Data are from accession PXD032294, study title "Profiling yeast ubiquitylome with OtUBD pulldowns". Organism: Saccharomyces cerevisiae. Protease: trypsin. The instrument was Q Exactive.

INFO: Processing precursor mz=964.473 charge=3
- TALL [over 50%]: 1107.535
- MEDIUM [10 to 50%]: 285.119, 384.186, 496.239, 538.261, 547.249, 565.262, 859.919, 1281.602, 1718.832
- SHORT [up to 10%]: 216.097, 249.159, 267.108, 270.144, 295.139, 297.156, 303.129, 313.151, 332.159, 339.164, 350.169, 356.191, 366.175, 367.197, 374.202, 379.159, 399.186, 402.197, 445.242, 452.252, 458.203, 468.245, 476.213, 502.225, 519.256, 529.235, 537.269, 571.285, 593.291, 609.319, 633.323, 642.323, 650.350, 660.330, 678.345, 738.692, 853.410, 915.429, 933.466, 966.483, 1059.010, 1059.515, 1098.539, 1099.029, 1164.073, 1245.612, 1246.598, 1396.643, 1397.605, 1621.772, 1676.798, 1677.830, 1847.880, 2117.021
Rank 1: SGASVYIPPTAEPPKDNSNLSLDAYER (high, 99%)
Modified residues: none; Calculated mass: 2890.3985 Da; Share of listed intensity explained: 81%; Cleavages seen: 14 of 26; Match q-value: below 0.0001; From protein: Arrestin-related trafficking adapter 6 (ALY1, P36117); Protein's organism: Saccharomyces cerevisiae; Precursor neutral mass: 2890.397 Da; Order not fixed by the main ion series: S1-A3, P9-A11, P14-K15, N17-N19, S21-D23, A24-R27
Peak assignments:
1107.54: y20++
496.24: internal PPTAE
1718.83: y15
859.92: y15++
538.26: y4
384.19: b5-H2O
547.25: b6-H2O
285.12: b4-H2O
565.26: b6
1281.60: y11
402.20: b5
1059.52: y19++ iso1
216.10: b3
1164.07: y21++
660.33: b7-H2O
1245.61: y22++
303.13: b4
678.35: b7
1099.03: y20-NH3++
350.17: internal SVY
332.16: internal SVY-H2O
367.20: internal PPTA
1059.01: y19++
1621.77: y14
452.25: internal EPPK
537.27: a6
853.41: y7
270.14: internal PTA
399.19: internal PTAE
1396.64: y12
915.43: y16-H2O++
650.35: a7
374.20: a5
1847.88: y16
2117.02: y19
966.48: y8
1098.54: y20-H2O++
593.29: internal PPTAEP